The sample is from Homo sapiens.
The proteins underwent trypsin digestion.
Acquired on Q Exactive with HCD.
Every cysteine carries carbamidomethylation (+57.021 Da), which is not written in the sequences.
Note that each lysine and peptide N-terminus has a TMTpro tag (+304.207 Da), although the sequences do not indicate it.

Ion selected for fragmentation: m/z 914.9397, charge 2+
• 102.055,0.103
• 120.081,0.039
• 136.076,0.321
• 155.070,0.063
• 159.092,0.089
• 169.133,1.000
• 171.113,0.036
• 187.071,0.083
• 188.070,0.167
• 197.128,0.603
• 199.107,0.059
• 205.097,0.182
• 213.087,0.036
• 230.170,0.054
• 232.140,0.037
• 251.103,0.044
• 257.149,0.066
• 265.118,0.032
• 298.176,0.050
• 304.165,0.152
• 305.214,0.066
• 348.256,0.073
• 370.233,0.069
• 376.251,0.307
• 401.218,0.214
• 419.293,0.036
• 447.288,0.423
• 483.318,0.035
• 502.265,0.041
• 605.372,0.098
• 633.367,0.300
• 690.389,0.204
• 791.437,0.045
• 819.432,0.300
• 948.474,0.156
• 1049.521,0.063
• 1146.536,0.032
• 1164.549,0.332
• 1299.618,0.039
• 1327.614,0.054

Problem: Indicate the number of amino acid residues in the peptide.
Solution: Length: 13 residues.

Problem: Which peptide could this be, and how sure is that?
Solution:
1) AAWGEETDYTPVW (prob. 99%)

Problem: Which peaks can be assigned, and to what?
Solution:
  205.097 y1
  304.165 y2
  401.218 y3
  502.265 y4
  376.251 b1
  447.288 b2
  633.367 b3
  690.389 b4
  819.432 b5
  948.474 b6
  1049.521 b7
  1164.549 b8
  1327.614 b9
  1146.536 b8-18
  348.256 a1
  419.293 a2
  605.372 a3
  791.437 a5
  1299.618 a9
  169.133 int. PV-28
  171.113 int. TP-28
  187.071 int. GE
  197.128 int. PV
  199.107 int. TP
  265.118 int. YT
  298.176 int. TPV
  102.055 immonium E
  136.076 immonium Y
  159.092 immonium W
  305.214 tag ion

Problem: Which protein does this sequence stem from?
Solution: Uroporphyrinogen decarboxylase (UROD, P06132), residues 22 to 34.

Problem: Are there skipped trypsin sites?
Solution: No missed cleavages.